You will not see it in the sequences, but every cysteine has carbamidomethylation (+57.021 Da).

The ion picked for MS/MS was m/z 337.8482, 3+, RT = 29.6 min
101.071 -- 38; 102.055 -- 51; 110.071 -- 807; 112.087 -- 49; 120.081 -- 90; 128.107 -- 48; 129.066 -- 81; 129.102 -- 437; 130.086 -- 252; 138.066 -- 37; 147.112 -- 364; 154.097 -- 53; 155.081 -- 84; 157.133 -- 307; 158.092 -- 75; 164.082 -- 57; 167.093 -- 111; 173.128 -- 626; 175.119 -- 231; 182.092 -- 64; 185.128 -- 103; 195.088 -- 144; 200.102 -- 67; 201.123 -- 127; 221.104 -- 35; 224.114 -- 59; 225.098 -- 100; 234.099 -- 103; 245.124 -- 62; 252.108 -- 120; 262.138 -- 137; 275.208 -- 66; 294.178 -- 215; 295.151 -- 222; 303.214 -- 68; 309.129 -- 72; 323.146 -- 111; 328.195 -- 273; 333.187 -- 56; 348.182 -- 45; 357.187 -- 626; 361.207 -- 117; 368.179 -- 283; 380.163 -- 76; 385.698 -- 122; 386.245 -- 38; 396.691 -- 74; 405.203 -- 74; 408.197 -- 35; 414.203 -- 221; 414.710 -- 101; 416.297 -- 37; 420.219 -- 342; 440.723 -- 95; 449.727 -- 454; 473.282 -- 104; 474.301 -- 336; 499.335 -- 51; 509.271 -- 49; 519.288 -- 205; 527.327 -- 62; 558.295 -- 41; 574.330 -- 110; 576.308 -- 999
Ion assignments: 175.119 y1 +R; 333.187 y3 +AS; 420.219 y4 +S; 519.288 y5 +V; 576.308 y6 +G; 357.187 y7(2+) +H; 385.698 y8(2+) +G; 449.727 y10(2+) +AG; 185.128 b2 +LA; 158.092 y1-NH3; 245.124 y2-NH3; 558.295 y6-H2O; 348.182 y7-H2O(2+); 405.203 y9-H2O(2+); 440.723 y10-H2O(2+); 157.133 a2; 101.071 int. AG-CO; 129.066 int. AG; 167.093 int. GH-CO; 195.088 int. GH; 252.108 int. GGH; 309.129 int. GGHG; 323.146 int. AGGH; 110.071 imm. H; 112.087 imm. R-NH3
Proposed peptide: LAGGHGVSASR
Match probability: 0.99
Modified residues: none; Chemical formula: C41H70N16O14; Theoretical neutral mass: 1010.5257 Da; Mass error: -2.9 ppm; Matched intensity: 50%; Cleavages seen: 9 of 10; Protein: FH1/FH2 domain-containing protein 1 (FHOD1, Q9Y613); Position in protein: 636-646; Organism: Homo sapiens; Observed mass: 1010.523 Da; Order taken from the database: A9-S10

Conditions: Origin (species): Homo sapiens. Recorded for this sample: material: cell line; strain: TYKNUCP. Digested with trypsin. MS2 fragmentation method: HCD.